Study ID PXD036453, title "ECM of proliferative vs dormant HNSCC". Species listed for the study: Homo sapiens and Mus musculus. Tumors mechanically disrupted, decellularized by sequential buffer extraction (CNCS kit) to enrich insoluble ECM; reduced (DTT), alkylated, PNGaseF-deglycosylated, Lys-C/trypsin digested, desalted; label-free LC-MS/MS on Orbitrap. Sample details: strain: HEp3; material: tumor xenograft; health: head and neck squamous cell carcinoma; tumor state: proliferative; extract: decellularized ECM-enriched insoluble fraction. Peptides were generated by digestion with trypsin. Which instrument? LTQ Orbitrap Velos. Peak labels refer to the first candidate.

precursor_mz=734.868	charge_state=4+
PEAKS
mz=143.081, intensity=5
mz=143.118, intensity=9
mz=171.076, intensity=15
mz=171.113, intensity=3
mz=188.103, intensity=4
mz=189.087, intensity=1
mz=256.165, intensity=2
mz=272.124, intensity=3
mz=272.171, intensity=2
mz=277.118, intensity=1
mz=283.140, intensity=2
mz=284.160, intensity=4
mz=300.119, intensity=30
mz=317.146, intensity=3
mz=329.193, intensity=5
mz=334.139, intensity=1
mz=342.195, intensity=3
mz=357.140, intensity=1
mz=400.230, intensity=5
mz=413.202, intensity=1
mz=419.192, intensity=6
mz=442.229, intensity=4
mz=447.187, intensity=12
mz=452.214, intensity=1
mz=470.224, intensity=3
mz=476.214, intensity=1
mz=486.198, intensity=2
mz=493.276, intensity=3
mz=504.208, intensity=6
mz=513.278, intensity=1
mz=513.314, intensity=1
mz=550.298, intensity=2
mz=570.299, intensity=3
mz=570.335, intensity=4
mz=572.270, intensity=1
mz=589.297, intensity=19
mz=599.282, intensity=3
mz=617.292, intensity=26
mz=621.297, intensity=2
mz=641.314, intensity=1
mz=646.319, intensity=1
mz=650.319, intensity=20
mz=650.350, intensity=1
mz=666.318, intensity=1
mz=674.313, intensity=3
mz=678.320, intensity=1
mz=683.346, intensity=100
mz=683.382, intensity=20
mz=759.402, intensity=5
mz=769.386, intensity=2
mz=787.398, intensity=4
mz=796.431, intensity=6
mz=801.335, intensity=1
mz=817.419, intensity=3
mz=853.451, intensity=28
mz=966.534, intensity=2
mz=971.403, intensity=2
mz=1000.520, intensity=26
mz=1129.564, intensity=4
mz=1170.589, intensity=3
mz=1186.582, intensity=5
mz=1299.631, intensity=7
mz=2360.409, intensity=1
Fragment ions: 272.171 y_2+ +PR, 329.193 y_3+ +G, 400.230 y_4+ +A, 513.314 y_5+ +I, 570.335 y_6+ +G, 683.382 y_7+ +P[Oxidation], 342.195 y_7++, 966.534 y_10+ +P[Oxidation]GL, 283.140 b_4+, 493.276 b_6+ +PI, 550.298 b_7+ +G, 817.419 b_10+ +PP[Oxidation]G, 1170.589 b_14+
Best match: GPAGPIGPP[Oxidation]GPAGQP[Oxidation]GDKGEGGSP[Oxidation]GLP[Oxidation]GIAGPR
Match probability: 0.30
Not ruled out: GPAGPIGP[Oxidation]PGPAGQP[Oxidation]GDKGEGGSP[Oxidation]GLP[Oxidation]GIAGPR (0.05)
Precursor neutral mass: 2935.443 Da